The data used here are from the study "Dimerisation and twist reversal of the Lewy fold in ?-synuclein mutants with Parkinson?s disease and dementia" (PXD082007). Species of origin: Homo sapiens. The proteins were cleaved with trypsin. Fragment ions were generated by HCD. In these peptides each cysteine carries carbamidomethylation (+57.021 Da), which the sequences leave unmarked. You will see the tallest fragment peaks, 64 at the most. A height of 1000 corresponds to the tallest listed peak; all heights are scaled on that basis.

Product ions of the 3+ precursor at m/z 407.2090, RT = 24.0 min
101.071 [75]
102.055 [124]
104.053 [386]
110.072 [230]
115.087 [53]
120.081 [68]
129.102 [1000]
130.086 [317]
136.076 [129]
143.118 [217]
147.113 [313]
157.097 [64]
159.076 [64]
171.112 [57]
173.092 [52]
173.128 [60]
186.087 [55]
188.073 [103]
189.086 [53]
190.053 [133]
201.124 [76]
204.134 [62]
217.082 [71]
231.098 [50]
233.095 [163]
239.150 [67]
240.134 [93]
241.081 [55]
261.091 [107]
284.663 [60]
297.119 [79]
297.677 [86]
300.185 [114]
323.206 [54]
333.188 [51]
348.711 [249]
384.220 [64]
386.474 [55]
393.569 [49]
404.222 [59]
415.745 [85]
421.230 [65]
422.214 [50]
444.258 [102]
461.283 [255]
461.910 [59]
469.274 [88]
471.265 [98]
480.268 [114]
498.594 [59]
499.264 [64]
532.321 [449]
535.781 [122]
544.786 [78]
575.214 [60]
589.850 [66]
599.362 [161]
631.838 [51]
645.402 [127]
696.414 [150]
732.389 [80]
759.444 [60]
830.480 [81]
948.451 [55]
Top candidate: MEEANLASRAK - very strong
Formula: C49H86N16O18S
Monoisotopic mass: 1218.6027 Da
Precursor error: +2.0 ppm
Source protein: Splicing factor, arginine/serine-rich 19 (SCAF1, Q9H7N4)
Residues: 1113-1123
Species: Homo sapiens
Observed mass: 1218.605 Da
Assignments: immonium E = 102.055 | immonium M = 104.053 | y1-H2O = 129.102 | y1-NH3 = 130.086 | y1 = 147.113 | y2-NH3 = 201.124 | a2 = 233.095 | b2 = 261.091 | y6^2 = 323.206 | y8^2 = 415.745 | y4-NH3 = 444.258 | y4 = 461.283 | y9-H2O^2 = 471.265 | y9^2 = 480.268 | y5 = 532.321 | y10-H2O^2 = 535.781 | y10^2 = 544.786 | b5 = 575.214 | y6 = 645.402 | y7 = 759.444 | y8 = 830.480